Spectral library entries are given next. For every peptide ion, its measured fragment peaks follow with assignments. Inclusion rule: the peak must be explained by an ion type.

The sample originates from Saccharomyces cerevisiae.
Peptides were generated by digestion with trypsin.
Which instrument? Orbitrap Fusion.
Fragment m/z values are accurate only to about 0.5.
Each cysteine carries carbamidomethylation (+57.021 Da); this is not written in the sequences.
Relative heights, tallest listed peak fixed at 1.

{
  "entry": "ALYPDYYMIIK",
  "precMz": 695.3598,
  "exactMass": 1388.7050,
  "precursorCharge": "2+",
  "mass_to_charge": [260.2, 348.2, 522.0, 603.5, 686.7, 886.5, 945.5, 946.6, 1042.6, 1043.6, 1130.6, 1131.5, 1205.7, 1206.7],
  "RelativeIntensity": [0.013, 0.187, 0.156, 0.757, 0.058, 0.014, 0.023, 0.016, 1.000, 0.497, 0.024, 0.020, 0.130, 0.060],
  "annotation": ["y2", "b3", "y8^2", "y9^2", "p-H2O^2", "b7", "y7", "y7 iso1", "y8", "y8 iso1", "b9", "b9 iso1", "y9", "y9 iso1"]
}
Certainty: 99%

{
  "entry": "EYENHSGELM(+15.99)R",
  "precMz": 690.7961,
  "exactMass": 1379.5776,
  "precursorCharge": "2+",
  "mass_to_charge": [293.2, 322.2, 423.1, 434.9, 471.0, 655.3, 673.1, 681.5],
  "RelativeIntensity": [0.115, 0.031, 0.037, 0.075, 0.041, 0.117, 1.000, 0.097],
  "annotation": ["b2", "y2", "y7^2", "y3", "y8-H2O^2", "b5-H2O", "b5", "p-H2O^2"]
}
Certainty: 99%

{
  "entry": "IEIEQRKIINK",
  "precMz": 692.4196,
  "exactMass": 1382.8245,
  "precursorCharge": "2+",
  "mass_to_charge": [215.1, 374.2, 375.2, 485.4, 487.3, 683.1, 879.6, 897.6, 898.5, 982.7, 1010.7, 1011.7, 1028.7, 1220.7, 1237.7],
  "RelativeIntensity": [0.057, 0.236, 0.081, 0.239, 0.216, 1.000, 0.293, 0.760, 0.311, 0.104, 0.653, 0.343, 0.045, 0.042, 0.239],
  "annotation": ["a2", "y3", "y3 iso1", "b4", "y4", "p-H2O^2", "b7-H2O", "b7", "b7 iso1", "a8", "b8", "b8 iso1", "y8", "b10-NH3", "b10"]
}
Certainty: 95%